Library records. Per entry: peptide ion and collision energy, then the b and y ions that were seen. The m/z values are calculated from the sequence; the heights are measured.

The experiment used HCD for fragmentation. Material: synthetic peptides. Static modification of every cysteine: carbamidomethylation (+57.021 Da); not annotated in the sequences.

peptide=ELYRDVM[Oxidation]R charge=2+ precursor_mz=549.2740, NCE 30
677.325 1.000 <b5>
175.119 0.530 <y1>
484.753 0.480 <y7^2>
421.223 0.440 <y3>
923.429 0.230 <b7>
536.250 0.170 <y4>
776.394 0.170 <b6>
243.134 0.160 <b2>
562.298 0.120 <b4>
322.154 0.060 <y2>

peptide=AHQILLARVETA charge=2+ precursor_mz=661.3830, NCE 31
209.103 1.000 <b2>
1113.663 0.780 <y10>
337.162 0.590 <b3>
985.604 0.540 <y9>
872.520 0.480 <y8>
625.864 0.240 <y11^2>
759.436 0.220 <y7>
450.246 0.180 <b4>
646.352 0.170 <y6>
563.330 0.080 <b5>
566.335 0.070 <b10^2>
616.859 0.070 <b11^2>
575.315 0.060 <y5>
452.280 0.040 <b8^2>
191.103 0.030 <y2>
501.814 0.030 <b9^2>
676.414 0.030 <b6>
747.451 0.030 <b7>
1131.663 0.030 <b10>
903.552 0.020 <b8>

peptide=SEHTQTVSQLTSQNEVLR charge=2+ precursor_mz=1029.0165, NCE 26
920.979 1.000 <y16^2>
1274.670 0.857 <y11>
783.363 0.428 <b7>
946.495 0.428 <y8>
1059.579 0.428 <y9>
354.141 0.286 <b3>
455.188 0.286 <b4>
583.247 0.286 <b5>
684.295 0.286 <b6>
845.448 0.286 <y7>
1111.538 0.286 <b10>
1373.738 0.286 <y12>
1474.786 0.286 <y13>
175.119 0.143 <y1>
998.454 0.143 <b9>
1187.638 0.143 <y10>

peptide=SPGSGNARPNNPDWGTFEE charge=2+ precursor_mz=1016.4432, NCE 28
1052.487 1.000 <b11>
1264.567 1.000 <b13>
727.348 0.670 <b8>
980.400 0.430 <y8>
1450.646 0.410 <b14>
632.787 0.400 <b13^2>
804.861 0.400 <b16^2>
754.337 0.340 <b15^2>
424.171 0.320 <y3>
768.320 0.320 <y6>
942.917 0.310 <b18^2>
725.827 0.280 <b14^2>
938.444 0.200 <b10>
878.395 0.190 <b17^2>
1507.667 0.190 <b15>
582.241 0.140 <y5>
1608.715 0.140 <b16>
1305.538 0.130 <y11>
185.092 0.120 <b2>
242.114 0.120 <b3>
972.927 0.120 <y18^2>
329.146 0.100 <b4>
525.219 0.100 <y4>
571.247 0.080 <b7>
500.210 0.070 <b6>
1461.639 0.070 <y12>
148.060 0.060 <y1>
1532.676 0.060 <y13>
1703.741 0.060 <y15>
1847.794 0.060 <y17>
526.747 0.050 <b11^2>
1149.540 0.050 <b12>
1755.783 0.050 <b17>
386.167 0.040 <b5>
575.273 0.040 <b12^2>
1790.773 0.040 <y16>
731.323 0.030 <y12^2>
924.401 0.030 <y17^2>
1094.443 0.030 <y9>
1646.719 0.030 <y14>
824.401 0.020 <b9>
852.374 0.020 <y15^2>
883.347 0.020 <y7>

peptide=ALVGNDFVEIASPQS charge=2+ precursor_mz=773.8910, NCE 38
331.161 1.000 <y3>
185.128 0.400 <b2>
234.108 0.220 <y2>
284.197 0.140 <b3>
418.193 0.130 <y4>
341.218 0.090 <b4>
106.050 0.060 <y1>
570.288 0.060 <b6>
717.357 0.040 <b7>
816.425 0.030 <b8>
945.468 0.030 <b9>
455.261 0.020 <b5>

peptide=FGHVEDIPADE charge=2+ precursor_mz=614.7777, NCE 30
798.378 1.000 <b7>
431.177 0.700 <y4>
685.294 0.470 <b6>
263.087 0.440 <y2>
148.060 0.270 <y1>
342.156 0.150 <b3>
441.224 0.110 <b4>
966.468 0.110 <b9>
570.267 0.090 <b5>
1081.495 0.070 <b10>
334.124 0.060 <y3>
448.219 0.030 <b8^2>

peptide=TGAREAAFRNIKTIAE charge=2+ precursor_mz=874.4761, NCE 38
658.365 1.000 <b12^2>
159.076 0.761 <b2>
1187.628 0.657 <b11>
219.098 0.642 <y2>
657.331 0.642 <b7>
800.950 0.627 <b15^2>
386.215 0.612 <b4>
1233.695 0.612 <y11>
537.776 0.582 <b10^2>
480.754 0.522 <b9^2>
515.257 0.507 <b5>
804.400 0.507 <b8>
1362.738 0.478 <y12>
765.431 0.388 <b14^2>
788.451 0.328 <y7>
148.060 0.313 <y1>
586.294 0.299 <b6>
230.114 0.284 <b3>
708.889 0.284 <b13^2>
1162.658 0.284 <y10>
561.324 0.269 <y5>
759.923 0.239 <y13^2>
823.952 0.224 <y15^2>
960.501 0.164 <b9>
795.442 0.149 <y14^2>

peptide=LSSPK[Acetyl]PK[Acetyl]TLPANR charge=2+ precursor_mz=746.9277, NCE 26
603.354 1.000 <y10^2>
938.542 0.690 <y8>
646.870 0.320 <y11^2>
457.252 0.160 <y4>
469.775 0.130 <y8^2>
555.314 0.090 <b5>
1205.700 0.080 <y10>
554.827 0.060 <y9^2>
671.383 0.050 <y6>
570.336 0.040 <y5>
1108.647 0.030 <y9>
1036.604 0.020 <b9>
1292.732 0.020 <y11>
175.119 0.010 <y1>
841.489 0.010 <y7>

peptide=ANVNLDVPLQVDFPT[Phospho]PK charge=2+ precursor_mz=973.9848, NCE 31
1221.592 1.000 <y10>
186.087 0.320 <b2>
522.232 0.170 <y4>
669.301 0.160 <y5>
285.156 0.150 <b3>
1435.687 0.150 <y12>
399.199 0.140 <b4>
627.310 0.140 <b6>
784.328 0.130 <y6>
512.283 0.120 <b5>
1320.660 0.120 <y11>
726.378 0.110 <b7>
244.166 0.090 <y2>
881.445 0.060 <y15^2>
611.299 0.050 <y10^2>
1548.771 0.050 <y13>
147.113 0.040 <y1>

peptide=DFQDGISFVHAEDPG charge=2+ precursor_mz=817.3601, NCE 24
173.092 1.000 <y2>
958.427 0.740 <y9>
1461.628 0.530 <b13>
1243.559 0.340 <y12>
288.119 0.320 <y3>
1128.532 0.240 <y11>
563.210 0.230 <b5>
625.258 0.220 <y6>
676.294 0.220 <b6>
1346.601 0.200 <b12>
391.161 0.190 <b3>
1071.510 0.180 <y10>
263.103 0.170 <b2>
686.312 0.170 <y13^2>
871.394 0.170 <y8>
506.188 0.120 <b4>
724.326 0.110 <y7>
763.326 0.060 <b7>
1009.463 0.040 <b9>
1371.618 0.040 <y13>
488.199 0.030 <y5>
731.318 0.030 <b13^2>
759.847 0.030 <y14^2>
1146.521 0.030 <b10>
1217.559 0.030 <b11>
779.844 0.020 <b14^2>
910.394 0.020 <b8>